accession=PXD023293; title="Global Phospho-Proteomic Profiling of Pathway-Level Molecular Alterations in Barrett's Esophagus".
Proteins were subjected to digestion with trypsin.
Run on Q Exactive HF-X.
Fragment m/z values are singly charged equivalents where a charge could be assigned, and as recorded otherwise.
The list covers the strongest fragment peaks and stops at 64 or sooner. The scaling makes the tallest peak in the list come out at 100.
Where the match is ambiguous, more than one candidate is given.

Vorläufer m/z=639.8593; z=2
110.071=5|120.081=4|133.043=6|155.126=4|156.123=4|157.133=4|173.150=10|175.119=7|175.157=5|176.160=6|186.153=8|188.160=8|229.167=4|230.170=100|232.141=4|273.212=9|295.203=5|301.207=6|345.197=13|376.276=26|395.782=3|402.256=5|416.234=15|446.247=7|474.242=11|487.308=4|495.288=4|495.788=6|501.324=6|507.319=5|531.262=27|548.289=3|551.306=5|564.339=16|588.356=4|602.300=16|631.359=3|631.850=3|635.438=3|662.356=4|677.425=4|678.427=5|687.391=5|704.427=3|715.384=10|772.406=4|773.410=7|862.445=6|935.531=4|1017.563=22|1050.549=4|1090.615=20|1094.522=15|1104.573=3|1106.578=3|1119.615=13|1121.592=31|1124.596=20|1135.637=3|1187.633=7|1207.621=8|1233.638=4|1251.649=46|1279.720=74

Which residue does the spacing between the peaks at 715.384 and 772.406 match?
Here the gap is 57.022, a match for glycine (G) with its residue mass of 57.021.

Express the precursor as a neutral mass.
The neutral mass is 1277.704 Da, from (m/z − 1.00728) × 2.

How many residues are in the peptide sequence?
The peptide is 7 residues long.

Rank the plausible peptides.
(tmt)-DEQLGMK(tmt) [0.99]

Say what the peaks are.
376.276 = y1 | 507.319 = y2 | 564.339 = y3 | 677.425 = y4 | 345.197 = b1 | 474.242 = b2 | 602.300 = b3 | 715.384 = b4 | 772.406 = b5 | 446.247 = a2 | 687.391 = a4 | 230.170 = cleaved tag

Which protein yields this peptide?
Involucrin (IVL, P07476), residues 142 to 148.

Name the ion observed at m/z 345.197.
The annotation at m/z 345.197 is b1, which stands for the first residue (D), charge 1+.